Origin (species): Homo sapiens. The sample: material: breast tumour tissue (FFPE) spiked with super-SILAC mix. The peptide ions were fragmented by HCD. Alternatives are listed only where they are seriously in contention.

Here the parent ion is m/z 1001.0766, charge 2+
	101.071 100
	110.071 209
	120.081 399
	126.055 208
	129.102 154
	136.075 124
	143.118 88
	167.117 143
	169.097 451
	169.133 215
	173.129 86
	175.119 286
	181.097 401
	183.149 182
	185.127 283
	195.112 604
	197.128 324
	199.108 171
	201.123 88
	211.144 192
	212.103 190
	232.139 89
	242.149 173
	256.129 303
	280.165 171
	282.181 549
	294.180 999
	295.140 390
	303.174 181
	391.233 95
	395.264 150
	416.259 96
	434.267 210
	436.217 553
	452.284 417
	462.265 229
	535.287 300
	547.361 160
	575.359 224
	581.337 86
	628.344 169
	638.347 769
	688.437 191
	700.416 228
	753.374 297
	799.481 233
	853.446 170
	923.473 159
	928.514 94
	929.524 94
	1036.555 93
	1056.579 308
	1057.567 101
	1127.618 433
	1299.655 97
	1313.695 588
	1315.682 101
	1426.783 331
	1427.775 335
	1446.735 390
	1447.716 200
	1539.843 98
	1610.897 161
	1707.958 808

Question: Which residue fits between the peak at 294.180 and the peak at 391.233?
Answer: The spacing comes out at 97.053. That corresponds to proline (P), residue mass 97.053.

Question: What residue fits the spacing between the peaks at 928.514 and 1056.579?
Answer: With a residue mass of 128.059, glutamine (Q) matches the gap of 128.065.

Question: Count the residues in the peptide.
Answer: It has 19 residues.

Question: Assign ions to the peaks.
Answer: 101.071 Q immonium; 167.117 a2; 175.119 y1; 195.112 b2; 232.139 y2; 242.149 internal LAG; 282.181 internal PAL; 294.180 b3; 303.174 y3; 391.233 b4; 395.264 internal PALL; 416.259 y4; 462.265 b5; 547.361 a6; 575.359 b6; 688.437 b7; 700.416 y7; 799.481 y8; 928.514 y9; 929.524 y9 iso1; 1056.579 y10; 1127.618 y11; 1313.695 y12; 1426.783 y13; 1427.775 y13 iso1; 1539.843 y14; 1610.897 y15; 1707.958 y16

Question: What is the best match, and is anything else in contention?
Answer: PPVPALLWAQEVGQVLAGR
Confidence in the match: confident, 99%

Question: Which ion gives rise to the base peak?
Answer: Peak at m/z 294.180, assigned b3: the first 3 residues (PPV), charge 1+.

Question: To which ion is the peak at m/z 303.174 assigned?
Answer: The ion observed at m/z 303.174 is y3. It represents the last 3 residues (AGR), charge 1+.